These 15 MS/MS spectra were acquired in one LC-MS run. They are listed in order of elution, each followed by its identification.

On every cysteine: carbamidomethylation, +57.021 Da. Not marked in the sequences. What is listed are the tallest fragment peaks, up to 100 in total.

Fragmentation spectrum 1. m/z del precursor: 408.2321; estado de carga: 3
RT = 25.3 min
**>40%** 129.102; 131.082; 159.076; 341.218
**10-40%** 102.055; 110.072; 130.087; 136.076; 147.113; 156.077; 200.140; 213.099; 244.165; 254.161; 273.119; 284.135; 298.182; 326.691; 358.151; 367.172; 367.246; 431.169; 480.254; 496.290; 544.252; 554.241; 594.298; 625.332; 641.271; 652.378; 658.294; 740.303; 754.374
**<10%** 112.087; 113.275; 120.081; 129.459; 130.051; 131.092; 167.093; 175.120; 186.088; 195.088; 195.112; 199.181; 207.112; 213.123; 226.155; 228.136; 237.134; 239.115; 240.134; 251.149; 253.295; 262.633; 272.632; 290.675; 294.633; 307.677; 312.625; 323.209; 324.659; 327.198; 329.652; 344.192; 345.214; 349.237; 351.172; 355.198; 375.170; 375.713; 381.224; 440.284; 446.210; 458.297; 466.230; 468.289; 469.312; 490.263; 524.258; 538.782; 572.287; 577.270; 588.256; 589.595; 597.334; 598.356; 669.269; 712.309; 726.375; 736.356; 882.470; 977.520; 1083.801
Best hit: RPLEEEKPPK
ID confidence: 0.99
Next best: none close
PTMs: none | Molecular formula: C54H91N15O17 | Precursor neutral mass: 1221.674 Da
Peak annotations: Imm-E = 102.06, Imm-R-NH3 = 112.09, y1-H2O = 129.10, y1-NH3 = 130.09, y1 = 147.11, b3-H2O 2+ = 175.12, y2-H2O = 226.16, b2-NH3 = 237.13, b4-NH3 2+ = 240.13, y2 = 244.17, b2 = 254.16, y5-H2O 2+ = 290.68, y3-H2O = 323.21, y3 = 341.22, b3-H2O = 349.24, y6-H2O 2+ = 355.20, b3 = 367.25, y4 = 469.31, b8 2+ = 490.26, b4 = 496.29, b9 2+ = 538.78, a5 = 597.33, y5 = 598.36, b5 = 625.33, a6 = 726.38, b6-H2O = 736.36, b6 = 754.37, b7 = 882.47
Probably mixed in: YGHLTPK, charge 2, m/z 408.22; its peaks: y3 = 345.21, b3 = 358.15, y4 = 458.30, y6 = 652.38

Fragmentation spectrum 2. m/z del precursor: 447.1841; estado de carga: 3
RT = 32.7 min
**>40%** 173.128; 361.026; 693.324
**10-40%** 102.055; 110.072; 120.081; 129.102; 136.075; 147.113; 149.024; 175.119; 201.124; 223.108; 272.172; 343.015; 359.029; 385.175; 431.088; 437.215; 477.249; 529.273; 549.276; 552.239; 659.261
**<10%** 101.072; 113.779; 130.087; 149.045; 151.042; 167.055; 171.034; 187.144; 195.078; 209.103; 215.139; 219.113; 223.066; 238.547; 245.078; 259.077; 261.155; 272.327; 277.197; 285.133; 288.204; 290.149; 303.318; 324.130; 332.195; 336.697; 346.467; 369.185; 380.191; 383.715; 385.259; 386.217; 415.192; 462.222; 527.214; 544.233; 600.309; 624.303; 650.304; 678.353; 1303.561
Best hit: REEEDEDFDR
ID confidence: 0.99
Next best: none close
PTMs: none | Molecular formula: C53H78N16O25 | Precursor neutral mass: 1338.530 Da
Peak annotations: Imm-E = 102.06, Imm-F = 120.08, y1 = 175.12, y3 2+ = 219.11, y2 = 290.15, b3 = 415.19, y3 = 437.22, b4-NH3 = 527.21, b4 = 544.23, y4 = 552.24, b5 = 659.26

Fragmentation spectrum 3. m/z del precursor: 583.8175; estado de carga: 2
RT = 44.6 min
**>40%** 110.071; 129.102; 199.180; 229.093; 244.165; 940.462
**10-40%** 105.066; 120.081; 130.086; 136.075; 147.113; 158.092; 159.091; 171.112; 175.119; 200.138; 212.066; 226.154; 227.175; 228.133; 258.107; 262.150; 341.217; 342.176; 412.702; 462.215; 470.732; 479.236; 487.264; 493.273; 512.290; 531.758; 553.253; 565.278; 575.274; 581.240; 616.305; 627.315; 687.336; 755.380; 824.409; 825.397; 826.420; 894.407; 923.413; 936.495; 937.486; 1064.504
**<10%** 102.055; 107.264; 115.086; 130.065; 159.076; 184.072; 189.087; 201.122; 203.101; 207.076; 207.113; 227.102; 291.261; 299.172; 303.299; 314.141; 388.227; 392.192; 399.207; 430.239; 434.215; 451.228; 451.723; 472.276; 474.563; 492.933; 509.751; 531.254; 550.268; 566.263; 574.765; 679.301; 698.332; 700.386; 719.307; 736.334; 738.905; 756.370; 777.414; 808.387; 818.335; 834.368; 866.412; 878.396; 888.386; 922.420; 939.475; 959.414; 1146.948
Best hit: LLNAQDIHSR
ID confidence: 0.99
Next best: none close
PTMs: none | Molecular formula: C49H83N17O16 | Precursor neutral mass: 1165.620 Da
Peak annotations: Imm-H = 110.07, y1-NH3 = 158.09, y1 = 175.12, a2 = 199.18, b2 = 227.18, y2 = 262.15, internal LNA = 299.17, b3 = 341.22, y3 = 399.21, y8-NH3 2+ = 462.22, y8 2+ = 470.73, y4 = 512.29, y5 = 627.32, y6 = 755.38, y7 = 826.42, y8 = 940.46
Probably mixed in: NNLHAEGWPK, charge 2, m/z 583.29; its peaks: y1 = 147.11, b2 = 229.09, y2 = 244.17, b3 = 342.18, b4 = 479.24, y4 = 487.26, b5 = 550.27, y5 = 616.31, b7 = 736.33, b8 = 922.42, y8 = 937.49

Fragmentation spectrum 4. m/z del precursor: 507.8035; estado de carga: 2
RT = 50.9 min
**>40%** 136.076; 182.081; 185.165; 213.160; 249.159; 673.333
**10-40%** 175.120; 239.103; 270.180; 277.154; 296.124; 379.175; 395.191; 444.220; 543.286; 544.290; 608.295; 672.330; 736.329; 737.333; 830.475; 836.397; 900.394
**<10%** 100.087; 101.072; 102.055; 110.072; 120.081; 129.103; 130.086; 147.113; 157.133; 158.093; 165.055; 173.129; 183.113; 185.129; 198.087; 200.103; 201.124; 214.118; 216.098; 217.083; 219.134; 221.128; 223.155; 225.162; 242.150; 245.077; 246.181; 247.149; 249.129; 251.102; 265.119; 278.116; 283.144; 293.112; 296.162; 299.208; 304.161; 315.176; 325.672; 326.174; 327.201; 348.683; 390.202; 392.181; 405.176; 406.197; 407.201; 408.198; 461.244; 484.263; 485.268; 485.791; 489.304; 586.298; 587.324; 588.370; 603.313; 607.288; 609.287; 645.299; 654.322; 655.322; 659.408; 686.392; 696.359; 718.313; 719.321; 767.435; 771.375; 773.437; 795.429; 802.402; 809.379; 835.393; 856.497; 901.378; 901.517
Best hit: IAGNAVGSVVK
ID confidence: 0.90
Next best: none close
PTMs: none | Molecular formula: C44H79N13O14 | Precursor neutral mass: 1013.592 Da
Peak annotations: y1-H2O = 129.10, y1-NH3 = 130.09, y1 = 147.11, a2 = 157.13, b2 = 185.13, b3 = 242.15, y2 = 246.18, y5 = 489.30, y6 = 588.37, y7 = 659.41, y9 = 830.48, y10 = 901.52
Probably mixed in: ASGLVGNQLR, charge 2, m/z 507.79; its peaks: y1 = 175.12, b3 = 216.10, b6 = 485.27, y5 = 587.32, y6 = 686.39, y8 = 856.50

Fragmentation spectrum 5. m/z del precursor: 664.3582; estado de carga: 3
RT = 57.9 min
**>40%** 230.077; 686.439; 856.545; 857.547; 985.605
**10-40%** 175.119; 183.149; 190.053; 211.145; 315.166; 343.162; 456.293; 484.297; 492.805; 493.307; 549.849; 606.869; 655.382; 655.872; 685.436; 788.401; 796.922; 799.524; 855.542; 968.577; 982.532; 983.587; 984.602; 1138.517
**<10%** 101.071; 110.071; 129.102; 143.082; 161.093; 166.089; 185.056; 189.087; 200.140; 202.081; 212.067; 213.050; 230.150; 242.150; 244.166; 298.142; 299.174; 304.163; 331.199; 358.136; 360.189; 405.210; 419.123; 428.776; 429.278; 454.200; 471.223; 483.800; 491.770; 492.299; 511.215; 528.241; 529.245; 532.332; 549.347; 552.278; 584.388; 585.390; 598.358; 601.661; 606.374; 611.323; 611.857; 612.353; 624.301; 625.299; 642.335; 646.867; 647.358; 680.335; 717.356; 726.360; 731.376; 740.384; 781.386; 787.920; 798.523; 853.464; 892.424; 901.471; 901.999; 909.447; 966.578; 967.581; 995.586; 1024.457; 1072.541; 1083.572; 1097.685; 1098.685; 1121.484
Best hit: TSPIISTAHTPQQVAQSPK
ID confidence: 0.90
Next best: none close
PTMs: none | Molecular formula: C86H143N25O29 | Precursor neutral mass: 1990.053 Da
Peak annotations: Imm-Q = 101.07, Imm-H = 110.07, y1-H2O = 129.10, a2 = 161.09, b2 = 189.09, y2 = 244.17, y3 = 331.20, y9 2+ = 491.77, y17 3+ = 601.66, b14 2+ = 731.38, y14 2+ = 740.38, y15-H2O 2+ = 787.92, y15-NH3 2+ = 788.40, y15 2+ = 796.92, y16 2+ = 853.46, y17 2+ = 902.00, y9 = 982.53, y10 = 1083.57

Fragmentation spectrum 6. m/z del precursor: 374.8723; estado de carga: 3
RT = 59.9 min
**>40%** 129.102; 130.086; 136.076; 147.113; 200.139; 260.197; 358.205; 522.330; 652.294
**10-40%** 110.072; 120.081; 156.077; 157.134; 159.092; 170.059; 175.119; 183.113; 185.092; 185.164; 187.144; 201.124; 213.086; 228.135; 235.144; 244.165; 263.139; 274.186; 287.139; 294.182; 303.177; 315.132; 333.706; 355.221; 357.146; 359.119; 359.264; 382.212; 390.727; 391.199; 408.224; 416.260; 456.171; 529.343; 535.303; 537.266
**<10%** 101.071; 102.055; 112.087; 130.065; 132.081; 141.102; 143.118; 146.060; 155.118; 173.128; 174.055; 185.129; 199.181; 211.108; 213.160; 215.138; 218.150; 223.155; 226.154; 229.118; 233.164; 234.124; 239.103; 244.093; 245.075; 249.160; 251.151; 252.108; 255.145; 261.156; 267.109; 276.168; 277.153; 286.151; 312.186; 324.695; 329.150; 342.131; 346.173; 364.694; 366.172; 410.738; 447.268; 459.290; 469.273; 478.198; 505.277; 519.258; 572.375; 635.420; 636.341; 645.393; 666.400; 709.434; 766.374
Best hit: NDLNHLLQR
ID confidence: 0.90
Next best: none close
PTMs: none | Molecular formula: C47H79N17O15 | Precursor neutral mass: 1121.595 Da
Peak annotations: Imm-Q = 101.07, Imm-H = 110.07, Imm-R-NH3 = 112.09, y1 = 175.12, y2-NH3 = 286.15, y2 = 303.18, y5 2+ = 333.71, y6-NH3 2+ = 382.21, y6 2+ = 390.73, y3 = 416.26, y7 2+ = 447.27, y4 = 529.34, y5 = 666.40

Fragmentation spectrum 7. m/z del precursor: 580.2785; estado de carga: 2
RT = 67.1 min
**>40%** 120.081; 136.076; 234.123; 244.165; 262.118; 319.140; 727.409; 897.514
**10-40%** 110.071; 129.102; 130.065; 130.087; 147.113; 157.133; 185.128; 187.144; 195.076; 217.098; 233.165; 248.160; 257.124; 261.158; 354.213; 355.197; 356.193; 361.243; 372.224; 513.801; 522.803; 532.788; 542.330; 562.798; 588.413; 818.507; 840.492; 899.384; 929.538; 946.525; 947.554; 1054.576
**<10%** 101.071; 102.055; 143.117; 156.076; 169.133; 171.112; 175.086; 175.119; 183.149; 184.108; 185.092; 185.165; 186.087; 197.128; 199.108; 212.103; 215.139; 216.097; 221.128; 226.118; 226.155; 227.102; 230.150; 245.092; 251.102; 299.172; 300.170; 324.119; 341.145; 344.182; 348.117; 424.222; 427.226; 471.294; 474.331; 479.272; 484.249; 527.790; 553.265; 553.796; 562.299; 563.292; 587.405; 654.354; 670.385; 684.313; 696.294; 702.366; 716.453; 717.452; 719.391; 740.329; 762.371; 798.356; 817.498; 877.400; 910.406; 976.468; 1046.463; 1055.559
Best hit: LFTNMEYNK
ID confidence: 0.99
Next best: none close
PTMs: none | Molecular formula: C52H78N12O16S | Precursor neutral mass: 1158.542 Da
Peak annotations: Imm-E = 102.06, Imm-F = 120.08, y1-H2O = 129.10, y1-NH3 = 130.09, Imm-Y = 136.08, y1 = 147.11, a2 = 233.17, b2 = 261.16, y3 = 424.22, y4 = 553.27, y5 = 684.31, y6 = 798.36, b7 = 899.38, y8 = 1046.46

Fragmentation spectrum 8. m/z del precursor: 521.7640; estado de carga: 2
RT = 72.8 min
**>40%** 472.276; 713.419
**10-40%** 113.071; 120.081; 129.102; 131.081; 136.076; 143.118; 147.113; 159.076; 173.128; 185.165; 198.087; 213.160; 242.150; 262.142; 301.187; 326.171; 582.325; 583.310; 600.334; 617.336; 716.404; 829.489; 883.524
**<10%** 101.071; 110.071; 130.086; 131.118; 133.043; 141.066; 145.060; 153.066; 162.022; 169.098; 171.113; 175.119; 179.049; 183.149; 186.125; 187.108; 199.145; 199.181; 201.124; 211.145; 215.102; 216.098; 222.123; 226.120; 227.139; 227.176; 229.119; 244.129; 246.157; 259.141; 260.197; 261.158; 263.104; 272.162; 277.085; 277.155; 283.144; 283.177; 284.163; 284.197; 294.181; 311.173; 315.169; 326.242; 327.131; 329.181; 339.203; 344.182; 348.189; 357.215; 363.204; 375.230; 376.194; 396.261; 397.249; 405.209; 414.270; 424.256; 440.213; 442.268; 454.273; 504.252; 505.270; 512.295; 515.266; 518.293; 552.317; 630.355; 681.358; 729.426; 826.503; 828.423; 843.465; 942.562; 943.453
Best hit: VDFYLGSNK
ID confidence: 0.90
Next best: none close
PTMs: none | Molecular formula: C48H71N11O15 | Precursor neutral mass: 1041.513 Da
Peak annotations: Imm-F = 120.08, y1-H2O = 129.10, y1-NH3 = 130.09, Imm-Y = 136.08, y1 = 147.11, a2 = 187.11, b2 = 215.10, y2-NH3 = 244.13, y2 = 261.16, y3 = 348.19, y4 = 405.21, y5 = 518.29, y6 = 681.36, y7 = 828.42, y8 = 943.45
Probably mixed in: GTGLLQPLDK, charge 2, m/z 521.30; its peaks: b2 = 159.08, b3 = 216.10, y2 = 262.14, b4 = 329.18, b5 = 442.27, y4 = 472.28, y5 = 600.33, y6 = 713.42, y7 = 826.50, y8 = 883.52

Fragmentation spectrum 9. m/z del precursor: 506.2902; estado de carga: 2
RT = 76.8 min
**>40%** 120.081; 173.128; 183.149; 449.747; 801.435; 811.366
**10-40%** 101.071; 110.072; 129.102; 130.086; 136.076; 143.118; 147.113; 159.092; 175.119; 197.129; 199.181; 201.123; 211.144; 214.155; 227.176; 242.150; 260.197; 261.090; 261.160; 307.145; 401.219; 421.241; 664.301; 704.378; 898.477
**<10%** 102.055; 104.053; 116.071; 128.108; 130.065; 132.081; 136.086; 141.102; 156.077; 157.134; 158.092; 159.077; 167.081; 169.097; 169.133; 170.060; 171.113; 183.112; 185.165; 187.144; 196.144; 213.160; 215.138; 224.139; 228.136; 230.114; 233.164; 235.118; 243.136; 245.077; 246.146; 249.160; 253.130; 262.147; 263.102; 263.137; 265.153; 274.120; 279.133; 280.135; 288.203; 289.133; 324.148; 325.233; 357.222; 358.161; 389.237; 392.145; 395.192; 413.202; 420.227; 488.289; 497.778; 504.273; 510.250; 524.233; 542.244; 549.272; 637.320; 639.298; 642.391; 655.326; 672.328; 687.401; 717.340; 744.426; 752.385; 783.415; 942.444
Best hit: LPPSLDELK
ID confidence: 0.99
Next best: none close
PTMs: none | Molecular formula: C46H78N10O15 | Precursor neutral mass: 1010.566 Da
Peak annotations: Imm-E = 102.06, y1-H2O = 129.10, y1-NH3 = 130.09, y1 = 147.11, a2 = 183.15, b2 = 211.14, y2 = 260.20, internal LDE = 358.16, y3 = 389.24, y7 2+ = 401.22, internal PSLD = 413.20, y8 2+ = 449.75, precursor-NH3 2+ = 497.78, y4 = 504.27, internal PSLDE = 542.24, internal PPSLDE = 639.30, internal PSLDEL = 655.33, y6 = 704.38, b7 = 752.39, y7-H2O = 783.42, y7 = 801.44, y8 = 898.48
Probably mixed in: TVFDELCK, charge 2, m/z 506.24; its peaks: b2 = 201.12, y2 = 307.15, y3 = 420.23, y4 = 549.27, y5 = 664.30, y6 = 811.37

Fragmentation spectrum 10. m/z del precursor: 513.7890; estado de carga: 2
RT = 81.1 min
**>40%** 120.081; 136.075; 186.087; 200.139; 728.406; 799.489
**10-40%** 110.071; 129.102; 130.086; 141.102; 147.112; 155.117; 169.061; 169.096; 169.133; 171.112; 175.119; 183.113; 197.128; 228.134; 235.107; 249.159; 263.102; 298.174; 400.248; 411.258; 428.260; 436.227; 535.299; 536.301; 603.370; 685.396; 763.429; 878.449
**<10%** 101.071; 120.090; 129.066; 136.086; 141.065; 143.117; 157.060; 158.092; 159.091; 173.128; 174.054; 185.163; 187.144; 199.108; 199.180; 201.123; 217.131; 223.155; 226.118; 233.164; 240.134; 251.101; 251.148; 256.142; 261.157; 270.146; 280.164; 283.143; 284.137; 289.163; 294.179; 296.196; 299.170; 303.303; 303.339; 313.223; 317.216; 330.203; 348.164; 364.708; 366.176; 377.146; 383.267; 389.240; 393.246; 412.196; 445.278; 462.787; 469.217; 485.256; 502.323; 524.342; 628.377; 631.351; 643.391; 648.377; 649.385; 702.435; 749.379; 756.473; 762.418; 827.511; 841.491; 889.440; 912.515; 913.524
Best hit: GQLPWQGLK
ID confidence: 0.99
Next best: none close
PTMs: none | Molecular formula: C48H75N13O12 | Precursor neutral mass: 1025.563 Da
Peak annotations: Imm-Q = 101.07, y1-H2O = 129.10, y1-NH3 = 130.09, y1 = 147.11, a2 = 158.09, Imm-W = 159.09, b2-NH3 = 169.06, b2 = 186.09, b3 = 299.17, y3 = 317.22, y6 2+ = 364.71, y4 = 445.28, y5 = 631.35, y6 = 728.41, b7-H2O = 749.38, y7 = 841.49

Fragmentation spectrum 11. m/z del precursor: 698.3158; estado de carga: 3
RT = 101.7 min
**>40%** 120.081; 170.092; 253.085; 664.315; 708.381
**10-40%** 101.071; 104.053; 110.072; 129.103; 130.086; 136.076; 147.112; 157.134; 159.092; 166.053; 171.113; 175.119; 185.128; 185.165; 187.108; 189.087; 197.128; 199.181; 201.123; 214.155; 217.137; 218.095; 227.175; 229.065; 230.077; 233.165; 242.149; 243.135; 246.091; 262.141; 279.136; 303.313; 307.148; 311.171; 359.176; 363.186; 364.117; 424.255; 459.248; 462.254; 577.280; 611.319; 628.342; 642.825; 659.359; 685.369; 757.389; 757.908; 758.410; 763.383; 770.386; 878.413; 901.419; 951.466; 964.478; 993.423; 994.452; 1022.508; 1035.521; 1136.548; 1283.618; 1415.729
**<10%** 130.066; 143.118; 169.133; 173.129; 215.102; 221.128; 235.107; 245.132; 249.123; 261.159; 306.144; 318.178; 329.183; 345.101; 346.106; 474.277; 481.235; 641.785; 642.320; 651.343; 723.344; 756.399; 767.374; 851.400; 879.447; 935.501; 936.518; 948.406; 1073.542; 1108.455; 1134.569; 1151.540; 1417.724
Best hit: QLSLWGADNDDDVSDVTDK
ID confidence: 0.99
Next best: none close
PTMs: none | Molecular formula: C87H133N23O37 | Precursor neutral mass: 2091.926 Da
Peak annotations: a1 = 101.07, y1-H2O = 129.10, y1-NH3 = 130.09, y1 = 147.11, Imm-W = 159.09, a2 = 214.16, b2 = 242.15, y2 = 262.14, b3-H2O = 311.17, b3 = 329.18, internal DND = 345.10, y3 = 363.19, b4-H2O = 424.26, y4 = 462.25, y5 = 577.28, b5-NH3 = 611.32, b5 = 628.34, y6 = 664.32, b6 = 685.37, b7 = 756.40, y7 = 763.38, y8 = 878.41, y9 = 993.42, y10 = 1108.46
Probably mixed in: TFLALQNFAESR, charge 2, m/z 698.86; its peaks: y1 = 175.12, b2 = 249.12, y6 = 723.34, y7 = 851.40, b8 = 935.50, y8 = 964.48, y9 = 1035.52

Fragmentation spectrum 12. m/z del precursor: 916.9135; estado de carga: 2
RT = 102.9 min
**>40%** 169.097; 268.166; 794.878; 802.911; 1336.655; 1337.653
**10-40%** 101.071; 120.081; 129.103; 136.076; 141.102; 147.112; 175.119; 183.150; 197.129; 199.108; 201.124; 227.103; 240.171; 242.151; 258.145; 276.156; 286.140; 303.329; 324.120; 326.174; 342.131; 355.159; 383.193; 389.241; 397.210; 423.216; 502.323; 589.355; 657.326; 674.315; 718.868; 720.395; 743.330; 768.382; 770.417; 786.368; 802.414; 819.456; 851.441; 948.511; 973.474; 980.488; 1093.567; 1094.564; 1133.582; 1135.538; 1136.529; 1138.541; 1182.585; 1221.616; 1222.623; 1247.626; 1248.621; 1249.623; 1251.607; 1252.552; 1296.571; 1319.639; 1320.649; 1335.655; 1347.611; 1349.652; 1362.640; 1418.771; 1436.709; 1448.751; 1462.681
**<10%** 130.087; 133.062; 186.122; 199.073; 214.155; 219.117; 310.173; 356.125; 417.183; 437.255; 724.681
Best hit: EDPEDNGQEVMSLIEK
ID confidence: 0.99
Next best: none close
PTMs: none | Molecular formula: C75H121N19O32S | Precursor neutral mass: 1831.812 Da
Peak annotations: Imm-Q = 101.07, y1-H2O = 129.10, y1-NH3 = 130.09, y1 = 147.11, y2-H2O = 258.15, y2 = 276.16, b3-H2O = 324.12, b3 = 342.13, y3 = 389.24, y4 = 502.32, y5 = 589.36, y6 = 720.40, y14-NH3 2+ = 786.37, y14 2+ = 794.88, y7 = 819.46, y8 = 948.51, y10 = 1133.58, y11 = 1247.63, y11 iso1 = 1248.62, y11 iso2 = 1249.62, y12 = 1362.64

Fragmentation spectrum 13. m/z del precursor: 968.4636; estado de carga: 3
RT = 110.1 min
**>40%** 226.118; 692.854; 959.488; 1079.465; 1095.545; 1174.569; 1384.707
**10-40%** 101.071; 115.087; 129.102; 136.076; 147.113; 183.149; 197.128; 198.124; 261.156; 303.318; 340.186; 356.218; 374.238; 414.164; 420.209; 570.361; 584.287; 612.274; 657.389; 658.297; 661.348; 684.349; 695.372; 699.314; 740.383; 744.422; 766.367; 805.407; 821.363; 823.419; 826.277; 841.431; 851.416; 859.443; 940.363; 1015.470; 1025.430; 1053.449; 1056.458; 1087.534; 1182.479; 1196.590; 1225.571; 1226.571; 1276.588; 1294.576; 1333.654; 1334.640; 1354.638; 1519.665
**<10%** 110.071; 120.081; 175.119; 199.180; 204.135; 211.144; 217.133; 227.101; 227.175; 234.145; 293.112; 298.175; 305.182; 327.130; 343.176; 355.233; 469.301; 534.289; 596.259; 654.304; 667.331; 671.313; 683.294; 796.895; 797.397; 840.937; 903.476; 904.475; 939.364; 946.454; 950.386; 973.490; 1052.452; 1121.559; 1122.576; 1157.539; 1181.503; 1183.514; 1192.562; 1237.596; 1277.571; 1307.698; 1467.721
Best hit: FGYPFSPNDPTAPQPISNNDSSPVLGGK
ID confidence: 0.99
Next best: none close
PTMs: none | Molecular formula: C130H191N33O43 | Precursor neutral mass: 2902.369 Da
Peak annotations: Imm-Q = 101.07, Imm-F = 120.08, y1-H2O = 129.10, Imm-Y = 136.08, y1 = 147.11, y2 = 204.14, y3 = 261.16, internal PIS = 298.18, internal PND = 327.13, y4 = 374.24, y6 = 570.36, a5 = 584.29, b5 = 612.27, y7 = 657.39, a6 = 671.31, y14-NH3 2+ = 684.35, y14 2+ = 692.85, b6 = 699.31, y8 = 744.42, y16-NH3 2+ = 796.90, y16-NH3 2+ iso1 = 797.40, y16 2+ = 805.41, y17 2+ = 840.94, y9-H2O = 841.43, y9 = 859.44, y10 = 973.49, b9 = 1025.43, y11 = 1087.53, y12-NH3 = 1157.54, y12 = 1174.57, b12-H2O = 1276.59, b12-NH3 = 1277.57, b12 = 1294.58, y14 = 1384.71, b14 = 1519.67

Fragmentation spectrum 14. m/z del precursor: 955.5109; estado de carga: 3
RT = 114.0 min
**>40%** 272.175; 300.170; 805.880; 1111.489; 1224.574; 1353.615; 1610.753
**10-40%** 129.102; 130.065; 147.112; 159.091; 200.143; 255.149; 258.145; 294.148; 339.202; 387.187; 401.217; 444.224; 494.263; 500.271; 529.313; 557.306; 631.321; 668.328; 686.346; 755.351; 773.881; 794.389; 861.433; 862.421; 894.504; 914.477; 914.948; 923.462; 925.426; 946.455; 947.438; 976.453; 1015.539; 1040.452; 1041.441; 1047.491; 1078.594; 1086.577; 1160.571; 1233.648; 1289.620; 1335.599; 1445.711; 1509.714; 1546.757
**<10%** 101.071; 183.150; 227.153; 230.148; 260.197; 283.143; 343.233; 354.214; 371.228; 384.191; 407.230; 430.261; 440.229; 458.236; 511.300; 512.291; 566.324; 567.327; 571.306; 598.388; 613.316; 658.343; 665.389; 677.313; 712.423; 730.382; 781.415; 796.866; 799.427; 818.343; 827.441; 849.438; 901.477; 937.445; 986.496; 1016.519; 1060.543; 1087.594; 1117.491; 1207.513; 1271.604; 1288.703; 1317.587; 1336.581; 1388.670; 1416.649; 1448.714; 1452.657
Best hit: VPQINITQPSPIQTNFATSDNPAAVIK
ID confidence: 0.90
Next best: none close
PTMs: none | Molecular formula: C127H206N34O41 | Precursor neutral mass: 2863.511 Da
Peak annotations: Imm-Q = 101.07, y1-H2O = 129.10, y1 = 147.11, y2 = 260.20, y6 = 598.39, b6 = 665.39, y7 = 712.42, b8 = 894.50, y9 = 914.48, y10 = 1015.54, b10 = 1078.59, y11 = 1086.58, y12 = 1233.65, b12 = 1288.70, y14 = 1448.71

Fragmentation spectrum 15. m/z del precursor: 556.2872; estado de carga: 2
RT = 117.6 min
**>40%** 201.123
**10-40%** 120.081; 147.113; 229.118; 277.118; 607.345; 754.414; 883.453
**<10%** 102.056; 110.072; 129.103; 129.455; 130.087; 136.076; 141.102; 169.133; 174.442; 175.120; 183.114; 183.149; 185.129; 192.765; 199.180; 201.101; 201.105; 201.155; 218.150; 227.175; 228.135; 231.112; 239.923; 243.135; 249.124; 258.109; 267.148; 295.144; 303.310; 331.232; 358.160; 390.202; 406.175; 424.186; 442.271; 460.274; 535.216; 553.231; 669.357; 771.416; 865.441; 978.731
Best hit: DLEFFELAK
ID confidence: 0.99
Next best: none close
PTMs: none | Molecular formula: C53H78N10O16 | Precursor neutral mass: 1110.560 Da
Peak annotations: Imm-E = 102.06, Imm-F = 120.08, y1-H2O = 129.10, y1-NH3 = 130.09, y1 = 147.11, internal LA = 185.13, a2 = 201.12, y2 = 218.15, b2 = 229.12, internal LE = 243.14, internal EF-CO = 249.12, internal FF-CO = 267.15, internal EF = 277.12, internal FF = 295.14, y3 = 331.23, b3 = 358.16, internal LEF = 390.20, internal EFF-H2O = 406.18, internal EFF = 424.19, y4 = 460.27, internal EFFE = 553.23, y5 = 607.35, y6 = 754.41, y7-H2O = 865.44, y7 = 883.45

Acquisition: Cleaved with trypsin. Precursors were fragmented using HCD.